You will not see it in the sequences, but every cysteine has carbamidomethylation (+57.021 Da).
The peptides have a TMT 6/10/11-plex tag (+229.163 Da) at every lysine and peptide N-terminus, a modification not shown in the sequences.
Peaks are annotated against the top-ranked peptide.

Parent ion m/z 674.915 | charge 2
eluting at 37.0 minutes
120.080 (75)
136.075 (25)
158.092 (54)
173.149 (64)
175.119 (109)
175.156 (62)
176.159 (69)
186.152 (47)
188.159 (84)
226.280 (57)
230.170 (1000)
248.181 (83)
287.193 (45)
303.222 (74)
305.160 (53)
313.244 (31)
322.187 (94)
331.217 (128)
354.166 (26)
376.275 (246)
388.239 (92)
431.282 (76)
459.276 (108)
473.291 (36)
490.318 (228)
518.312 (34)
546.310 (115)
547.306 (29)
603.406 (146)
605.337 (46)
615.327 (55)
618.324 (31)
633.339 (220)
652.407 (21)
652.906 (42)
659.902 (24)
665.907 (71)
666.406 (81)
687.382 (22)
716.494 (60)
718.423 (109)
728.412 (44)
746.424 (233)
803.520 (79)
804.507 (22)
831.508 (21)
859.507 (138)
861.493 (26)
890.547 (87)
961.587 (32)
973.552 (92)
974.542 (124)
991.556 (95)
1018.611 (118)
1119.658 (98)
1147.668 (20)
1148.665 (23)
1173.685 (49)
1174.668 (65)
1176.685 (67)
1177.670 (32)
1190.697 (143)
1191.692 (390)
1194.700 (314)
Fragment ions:
m/z 376.28: y1+ +K
m/z 490.32: y2+ +N
m/z 603.41: y3+ +L
m/z 716.49: y4+ +L
m/z 803.52: y5+ +S
m/z 890.55: y6+ +S
m/z 961.59: y7+ +A
m/z 1018.61: y8+ +G
m/z 331.22: b1+ +T
m/z 388.24: b2+ +G
m/z 459.28: b3+ +A
m/z 546.31: b4+ +S
m/z 633.34: b5+ +S
m/z 746.42: b6+ +L
m/z 859.51: b7+ +L
m/z 973.55: b8+ +N
m/z 473.29: y2-NH3+
m/z 615.33: b5-H2O+
m/z 728.41: b6-H2O+
m/z 303.22: a1+
m/z 431.28: a3+
m/z 518.31: a4+
m/z 831.51: a7+
m/z 665.91: precursor-H2O++
m/z 666.41: precursor-NH3++
m/z 230.17: whole tag
Likeliest peptide: TGASSLLNK (almost certain)
Modifications: only the fixed ones
Molecular formula: C53[13C]8H107N13[15N]2O18
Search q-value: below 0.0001

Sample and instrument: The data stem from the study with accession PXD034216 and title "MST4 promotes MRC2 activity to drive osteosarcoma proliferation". The specimen is from Homo sapiens. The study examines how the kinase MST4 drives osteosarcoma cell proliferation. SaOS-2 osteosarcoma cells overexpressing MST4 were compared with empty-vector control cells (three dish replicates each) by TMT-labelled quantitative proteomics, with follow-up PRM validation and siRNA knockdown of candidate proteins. Experimental condition: strain: SaOS-2; material: osteosarcoma cells; tmt mix: MST4 overexpression and empty vector control, three replicates each. The digesting enzyme was trypsin. Setup: Orbitrap Fusion, HCD.